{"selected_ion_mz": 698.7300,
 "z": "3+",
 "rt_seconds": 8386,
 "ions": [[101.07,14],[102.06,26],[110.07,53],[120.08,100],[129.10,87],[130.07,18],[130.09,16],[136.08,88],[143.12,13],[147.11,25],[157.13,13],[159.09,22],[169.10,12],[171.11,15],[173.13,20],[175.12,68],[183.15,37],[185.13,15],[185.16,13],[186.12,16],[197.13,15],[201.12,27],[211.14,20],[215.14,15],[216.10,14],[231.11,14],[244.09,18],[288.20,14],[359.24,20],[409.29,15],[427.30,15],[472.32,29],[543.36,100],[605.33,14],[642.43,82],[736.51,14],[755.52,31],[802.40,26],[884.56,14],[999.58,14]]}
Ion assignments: y1 +R at 175.12; y3 +IA at 359.24; y4 +I at 472.32; y5 +A at 543.36; y6 +V at 642.43; y7 +L at 755.52; y8 +E at 884.56; y9 +D at 999.58; b2 +KG at 186.12; b4 +KL at 427.30; b7 +PIV at 736.51; b2-NH3 at 169.10; b4-H2O at 409.29; imm E at 102.06
Peptide call: KGKLPIVN(deam)EDDELVAIIAR 80%; KGKLPIVNEDDELVAIIAR isolated at M+1 20%
The extra dalton could be deamidation or an isotope peak.

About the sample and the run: The specimen is from Homo sapiens. Recorded for this sample: material: peripheral blood mononuclear cells; treatment: inflammatory stimulation; extract: cytoplasmic protein fraction; method: Q Exactive, shotgun LC-MS/MS. Digest: trypsin. Fragmentation used: HCD.